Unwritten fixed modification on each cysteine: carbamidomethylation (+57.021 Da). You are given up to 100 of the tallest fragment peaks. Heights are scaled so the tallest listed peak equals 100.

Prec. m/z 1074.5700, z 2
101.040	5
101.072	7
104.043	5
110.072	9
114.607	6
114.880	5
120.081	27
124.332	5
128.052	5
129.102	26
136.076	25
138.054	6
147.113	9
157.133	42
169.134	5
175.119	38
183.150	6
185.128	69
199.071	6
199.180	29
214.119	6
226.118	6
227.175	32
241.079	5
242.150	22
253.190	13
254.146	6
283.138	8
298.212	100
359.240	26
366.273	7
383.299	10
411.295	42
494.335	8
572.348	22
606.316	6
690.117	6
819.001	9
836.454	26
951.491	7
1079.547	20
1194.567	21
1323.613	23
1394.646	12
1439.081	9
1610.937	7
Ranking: {"AILLLQTAEDQDTYNVAIR picked at isotope +1": "very likely"}
PTMs: none
Bonds covered: 12 of 18
Species: Homo sapiens
Measured neutral mass: 2147.125 Da (M+1 peak)
Order taken from the database: A1-I2, L5-T7, T13-Y14, N15-V16, A17-I18
Ion assignments: 175.119 = y1 +R, 359.240 = y3 +AI, 572.348 = y5 +NV, 836.454 = y7 +TY, 951.491 = y8 +D, 1079.547 = y9 +Q, 1194.567 = y10 +D, 1323.613 = y11 +E, 1394.646 = y12 +A, 185.128 = b2 +AI, 298.212 = b3 +L, 411.295 = b4 +L, 157.133 = a2, 383.299 = a4, 199.180 = internal-IL-CO, 214.119 = internal-NV, 227.175 = internal-IL, 242.150 = internal-LQ, 101.072 = Imm-Q, 136.076 = Imm-Y

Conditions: The analysed material came from Homo sapiens. Sample details: material: primary fibroblasts; treatment: untreated control; extract: nuclear protein fraction; method: LC-MS/MS Q Exactive, data-dependent, label-free. Enzymatic digestion was performed using trypsin. MS/MS fragmentation: HCD.